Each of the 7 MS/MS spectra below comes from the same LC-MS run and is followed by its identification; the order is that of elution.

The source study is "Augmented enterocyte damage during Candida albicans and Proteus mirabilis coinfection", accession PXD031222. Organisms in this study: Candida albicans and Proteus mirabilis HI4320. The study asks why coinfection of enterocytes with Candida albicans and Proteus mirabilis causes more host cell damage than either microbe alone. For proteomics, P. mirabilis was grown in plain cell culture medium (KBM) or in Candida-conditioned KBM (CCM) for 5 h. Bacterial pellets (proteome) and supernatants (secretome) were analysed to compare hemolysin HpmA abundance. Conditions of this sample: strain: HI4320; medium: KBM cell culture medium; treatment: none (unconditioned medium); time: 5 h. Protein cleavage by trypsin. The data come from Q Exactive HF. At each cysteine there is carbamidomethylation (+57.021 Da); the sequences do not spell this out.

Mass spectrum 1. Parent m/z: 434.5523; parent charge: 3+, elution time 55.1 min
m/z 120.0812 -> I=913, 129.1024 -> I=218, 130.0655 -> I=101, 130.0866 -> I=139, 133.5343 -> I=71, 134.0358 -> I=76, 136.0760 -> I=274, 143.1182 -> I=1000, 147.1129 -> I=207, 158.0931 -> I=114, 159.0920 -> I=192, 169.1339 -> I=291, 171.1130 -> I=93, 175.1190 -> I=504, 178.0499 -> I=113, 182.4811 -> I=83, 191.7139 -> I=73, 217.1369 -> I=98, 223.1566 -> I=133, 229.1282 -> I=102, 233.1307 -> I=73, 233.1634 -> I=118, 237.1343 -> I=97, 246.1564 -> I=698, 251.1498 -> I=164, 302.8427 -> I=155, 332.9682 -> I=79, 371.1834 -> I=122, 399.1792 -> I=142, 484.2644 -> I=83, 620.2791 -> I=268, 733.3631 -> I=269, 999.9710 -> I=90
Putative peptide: GIGGFHLVCDAR [fairly confident, 90%]
Molecular formula: C56H88N18O16S
Error: +0.3 ppm
Bonds covered: 5 of 11
Source protein: Carbamoyltransferase HypF (hypF, B4EXU0)
Fragment assignments:
143.1182 → a2+
120.0812 → imm. F
246.1564 → y2+
175.1190 → y1+
733.3631 → y6+
620.2791 → y5+
251.1498 → internal HL
399.1792 → internal GGFH
223.1566 → internal HL-CO
158.0931 → y1-NH3+
229.1282 → y2-NH3+
171.1130 → b2+

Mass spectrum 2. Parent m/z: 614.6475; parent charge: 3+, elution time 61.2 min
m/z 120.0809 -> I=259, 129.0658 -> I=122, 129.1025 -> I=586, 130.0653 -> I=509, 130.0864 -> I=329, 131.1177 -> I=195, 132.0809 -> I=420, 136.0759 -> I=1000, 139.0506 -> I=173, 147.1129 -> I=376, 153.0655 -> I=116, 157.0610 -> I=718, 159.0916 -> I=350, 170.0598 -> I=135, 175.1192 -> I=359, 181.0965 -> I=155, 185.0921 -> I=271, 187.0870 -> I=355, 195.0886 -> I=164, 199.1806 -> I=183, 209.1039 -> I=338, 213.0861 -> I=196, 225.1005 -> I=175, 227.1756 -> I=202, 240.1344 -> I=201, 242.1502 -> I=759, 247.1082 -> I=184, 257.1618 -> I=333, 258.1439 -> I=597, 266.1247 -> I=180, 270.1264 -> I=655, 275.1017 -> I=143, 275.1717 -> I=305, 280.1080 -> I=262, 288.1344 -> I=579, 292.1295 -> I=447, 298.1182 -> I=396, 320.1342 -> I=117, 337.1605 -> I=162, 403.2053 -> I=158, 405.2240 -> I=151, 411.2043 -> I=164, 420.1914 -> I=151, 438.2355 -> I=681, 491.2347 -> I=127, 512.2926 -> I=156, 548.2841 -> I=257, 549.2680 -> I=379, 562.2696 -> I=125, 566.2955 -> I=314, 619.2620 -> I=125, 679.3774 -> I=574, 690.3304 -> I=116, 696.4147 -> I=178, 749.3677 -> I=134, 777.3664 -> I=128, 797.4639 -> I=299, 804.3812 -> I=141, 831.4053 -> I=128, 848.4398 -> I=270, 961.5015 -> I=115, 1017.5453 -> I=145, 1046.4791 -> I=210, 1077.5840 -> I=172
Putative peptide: EWLQAHGANGVIQYQK [fairly confident, 90%]
Molecular formula: C83H124N24O24
Error: -0.7 ppm
Bonds covered: 5 of 15
Source protein: Lipoprotein (PMIP18, B1VJ51)
Fragment assignments:
136.0759 → imm. Y
438.2355 → y3+
258.1439 → y2-NH3+
129.1025 → y1-H2O+
288.1344 → a2+
679.3774 → y5+
298.1182 → b2-H2O+
549.2680 → y4-NH3+
147.1129 → y1+
159.0916 → imm. W
257.1618 → y2-H2O+
130.0864 → y1-NH3+
566.2955 → y4+
275.1717 → y2+
848.4398 → y15-NH3++
548.2841 → y4-H2O+
1046.4791 → b10-H2O+
266.1247 → internal AHG
411.2043 → b3-H2O+
337.1605 → internal QAH
420.1914 → internal QYQ
804.3812 → b7-H2O+

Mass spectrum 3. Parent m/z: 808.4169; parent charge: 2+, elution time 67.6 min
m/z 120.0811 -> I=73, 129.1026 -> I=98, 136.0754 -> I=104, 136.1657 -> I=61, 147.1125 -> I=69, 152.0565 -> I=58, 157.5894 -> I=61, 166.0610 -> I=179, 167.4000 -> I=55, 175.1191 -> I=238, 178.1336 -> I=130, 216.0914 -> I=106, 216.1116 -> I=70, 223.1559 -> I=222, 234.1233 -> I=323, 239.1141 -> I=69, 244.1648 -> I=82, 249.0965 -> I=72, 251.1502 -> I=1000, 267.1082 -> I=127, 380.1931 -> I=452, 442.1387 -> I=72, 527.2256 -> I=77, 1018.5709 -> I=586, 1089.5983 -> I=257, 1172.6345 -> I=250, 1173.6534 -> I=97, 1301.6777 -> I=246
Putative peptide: LHEM(+15.99)APSSLNFVVR [fairly confident, 90%]
Molecular formula: C71H114N20O21S
Error: +0.3 ppm
Bonds covered: 5 of 13
Source protein: Small-conductance mechanosensitive channel (PMI2038, B4F0Y1)
Fragment assignments:
251.1502 → b2+
1018.5709 → y9+
380.1931 → b3+
1089.5983 → y10+
1172.6345 → y11-CH4SO+
1301.6777 → y12-CH4SO+
175.1191 → y1+
223.1559 → a2+
267.1082 → internal HE
527.2256 → b4+
120.0811 → imm. F
249.0965 → internal HE-H2O
239.1141 → internal HE-CO

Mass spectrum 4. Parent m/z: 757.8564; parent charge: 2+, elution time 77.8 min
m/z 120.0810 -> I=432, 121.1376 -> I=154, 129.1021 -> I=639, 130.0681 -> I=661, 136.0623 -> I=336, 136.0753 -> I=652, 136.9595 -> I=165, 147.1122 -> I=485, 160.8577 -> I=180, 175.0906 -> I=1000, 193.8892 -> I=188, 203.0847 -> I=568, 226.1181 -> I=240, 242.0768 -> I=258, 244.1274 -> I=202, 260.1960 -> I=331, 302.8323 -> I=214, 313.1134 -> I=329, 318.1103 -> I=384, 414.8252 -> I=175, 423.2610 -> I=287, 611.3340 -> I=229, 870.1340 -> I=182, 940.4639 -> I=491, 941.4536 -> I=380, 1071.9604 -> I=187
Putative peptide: MADSGIEEASTYLK [confident, 99%]
Molecular formula: C64H103N15O25S
Error: +0.8 ppm
Bonds covered: 7 of 13
Source protein: Quinone-dependent D-lactate dehydrogenase (dld, B4ETB6)
Fragment assignments:
175.0906 → a2+
136.0753 → imm. Y
129.1021 → y1-H2O+
203.0847 → b2+
940.4639 → y8+
147.1122 → y1+
318.1103 → b3+
260.1960 → y2+
423.2610 → y3+
611.3340 → y5+

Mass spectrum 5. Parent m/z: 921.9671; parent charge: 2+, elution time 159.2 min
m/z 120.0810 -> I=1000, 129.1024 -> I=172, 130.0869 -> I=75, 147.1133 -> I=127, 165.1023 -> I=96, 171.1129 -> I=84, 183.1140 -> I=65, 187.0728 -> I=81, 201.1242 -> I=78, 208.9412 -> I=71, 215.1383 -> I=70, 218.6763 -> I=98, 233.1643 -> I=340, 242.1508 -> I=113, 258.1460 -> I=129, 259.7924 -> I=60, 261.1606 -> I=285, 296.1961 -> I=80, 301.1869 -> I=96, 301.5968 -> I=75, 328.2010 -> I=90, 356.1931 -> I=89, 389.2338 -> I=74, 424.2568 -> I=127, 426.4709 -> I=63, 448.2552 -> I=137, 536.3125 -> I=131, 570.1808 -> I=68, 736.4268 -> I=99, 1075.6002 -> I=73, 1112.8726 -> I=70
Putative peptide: IFFQNNDDLSLFLEK [fairly confident, 90%]
Molecular formula: C86H127N19O26
Error: -0.2 ppm
Bonds covered: 4 of 14
Source protein: Glycosyl transferase (cpsF, B4F146)
Fragment assignments:
120.0810 → imm. F
233.1643 → a2+
261.1606 → b2+
129.1024 → y1-H2O+
536.3125 → y4+
258.1460 → y2-H2O+
147.1133 → y1+
736.4268 → y6+
201.1242 → internal LS
130.0869 → y1-NH3+
183.1140 → internal LS-H2O

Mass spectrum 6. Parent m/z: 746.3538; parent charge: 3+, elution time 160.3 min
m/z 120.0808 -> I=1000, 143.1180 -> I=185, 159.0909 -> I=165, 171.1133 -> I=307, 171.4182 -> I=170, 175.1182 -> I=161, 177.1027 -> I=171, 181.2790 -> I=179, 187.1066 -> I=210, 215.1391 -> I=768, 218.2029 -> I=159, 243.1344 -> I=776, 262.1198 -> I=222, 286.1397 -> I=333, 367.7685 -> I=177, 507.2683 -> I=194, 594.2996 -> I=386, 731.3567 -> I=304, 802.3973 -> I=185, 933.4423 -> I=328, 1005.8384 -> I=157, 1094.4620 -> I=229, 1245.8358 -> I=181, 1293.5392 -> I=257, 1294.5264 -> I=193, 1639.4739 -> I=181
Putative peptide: IELGFGLDVAECMAHSAFNR [fairly confident, 90%]
Molecular formula: C97H149N27O30S2
Error: -0.4 ppm
Bonds covered: 8 of 19
Source protein: Fumarate reductase flavoprotein subunit (frdA, B4EWY7)
Fragment assignments:
120.0808 → imm. F
243.1344 → b2+
215.1391 → a2+
594.2996 → y5+
286.1397 → internal GLD
933.4423 → y8+
171.1133 → internal LG
731.3567 → y6+
1293.5392 → y11+
262.1198 → internal FN
507.2683 → y4+
802.3973 → y7+
143.1180 → internal LG-CO
175.1182 → y1+

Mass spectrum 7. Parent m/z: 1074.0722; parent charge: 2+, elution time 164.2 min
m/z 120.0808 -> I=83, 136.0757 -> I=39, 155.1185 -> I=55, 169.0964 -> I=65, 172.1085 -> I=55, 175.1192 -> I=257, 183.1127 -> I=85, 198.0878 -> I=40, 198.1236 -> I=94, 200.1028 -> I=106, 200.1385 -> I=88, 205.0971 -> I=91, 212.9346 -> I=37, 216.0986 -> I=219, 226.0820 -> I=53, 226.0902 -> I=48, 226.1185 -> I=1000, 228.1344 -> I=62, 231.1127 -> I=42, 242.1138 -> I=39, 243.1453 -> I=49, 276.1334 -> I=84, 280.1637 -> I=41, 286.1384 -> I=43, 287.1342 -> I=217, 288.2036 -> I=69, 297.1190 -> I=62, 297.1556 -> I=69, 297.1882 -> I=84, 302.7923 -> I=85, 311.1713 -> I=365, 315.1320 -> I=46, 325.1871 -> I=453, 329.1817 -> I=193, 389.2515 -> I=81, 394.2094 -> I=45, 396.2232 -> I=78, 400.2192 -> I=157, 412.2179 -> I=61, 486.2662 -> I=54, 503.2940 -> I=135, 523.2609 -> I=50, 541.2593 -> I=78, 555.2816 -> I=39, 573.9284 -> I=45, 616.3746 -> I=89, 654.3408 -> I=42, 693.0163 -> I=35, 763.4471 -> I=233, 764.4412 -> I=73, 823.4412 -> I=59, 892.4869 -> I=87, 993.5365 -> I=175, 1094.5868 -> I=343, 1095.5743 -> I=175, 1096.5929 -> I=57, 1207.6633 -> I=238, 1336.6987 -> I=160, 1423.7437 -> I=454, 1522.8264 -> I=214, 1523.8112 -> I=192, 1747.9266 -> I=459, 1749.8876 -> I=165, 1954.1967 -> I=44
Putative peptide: ISQAPQVSELTTEFLNTLR [confident, 99%]
Molecular formula: C94H155N25O32
Error: +1.3 ppm
Bonds covered: 14 of 18
Source protein: D-2-hydroxyglutarate dehydrogenase (PMI1419, B4EX54)
Fragment assignments:
226.1185 → internal PQ
1747.9266 → y15+
1423.7437 → y12+
325.1871 → internal PQV
311.1713 → b3-H2O+
1094.5868 → y9+
175.1192 → y1+
1207.6633 → y10+
763.4471 → y6+
216.0986 → internal SQ
287.1342 → internal SQA
1522.8264 → y13+
329.1817 → b3+
993.5365 → y8+
400.2192 → b4+
503.2940 → y4+
200.1028 → internal QA
198.1236 → internal PQ-CO
616.3746 → y5+
200.1385 → internal QV-CO
892.4869 → y7+
183.1127 → b2-H2O+
120.0808 → imm. F
389.2515 → y3+
396.2232 → internal APQV
541.2593 → internal PQVSE
288.2036 → y2+
297.1556 → internal QAP
169.0964 → internal AP
228.1344 → internal QV
412.2179 → internal PQVS
172.1085 → internal QA-CO
486.2662 → y4-NH3+
198.0878 → internal SQ-H2O